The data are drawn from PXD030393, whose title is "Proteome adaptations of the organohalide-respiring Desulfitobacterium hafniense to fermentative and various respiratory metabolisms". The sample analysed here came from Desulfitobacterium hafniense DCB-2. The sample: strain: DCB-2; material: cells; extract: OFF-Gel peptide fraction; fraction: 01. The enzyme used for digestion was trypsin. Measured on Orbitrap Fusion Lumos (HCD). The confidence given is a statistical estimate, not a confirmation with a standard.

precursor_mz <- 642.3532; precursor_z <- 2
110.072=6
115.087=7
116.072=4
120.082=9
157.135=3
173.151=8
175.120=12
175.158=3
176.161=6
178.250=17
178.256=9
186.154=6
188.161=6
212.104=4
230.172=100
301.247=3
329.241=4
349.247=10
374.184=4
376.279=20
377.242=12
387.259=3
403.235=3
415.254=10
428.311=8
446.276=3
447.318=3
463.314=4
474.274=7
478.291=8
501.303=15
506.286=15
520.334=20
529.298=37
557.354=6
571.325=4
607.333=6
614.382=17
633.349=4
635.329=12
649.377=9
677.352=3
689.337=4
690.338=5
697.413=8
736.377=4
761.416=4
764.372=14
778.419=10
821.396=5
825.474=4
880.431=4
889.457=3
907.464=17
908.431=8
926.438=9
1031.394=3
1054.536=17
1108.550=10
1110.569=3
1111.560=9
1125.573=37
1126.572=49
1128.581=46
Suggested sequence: [+229.1629]-FEEEGSK[+229.1629] - almost certain, 99%
Modifications: a TMT 6/10/11-plex tag on the N-terminus and a TMT 6/10/11-plex tag on K7
Theoretical neutral mass: 1282.6811 Da
Mass error: +8.4 ppm
Matched intensity: 41%
Bonds covered: 6 of 6
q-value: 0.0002
Source protein: Putative cell wall binding repeat 2-containing protein (Dhaf_2312, B8FTA9)
Protein positions: 448-454
Stretches of unproven order: none
Peaks accounted for: 230.172 intact tag, 520.334 y3, 376.279 y1, 907.464 y6, 506.286 b2, 764.372 b4, 377.242 b1, 635.329 b3, 349.247 a1, 778.419 y5, 649.377 y4, 120.082 immonium F, 478.291 a2, 908.431 b6, 607.333 a3, 821.396 b5, 633.349 precursor-H2O++, 736.377 a4, 463.314 y2, 880.431 a6, 889.457 y6-H2O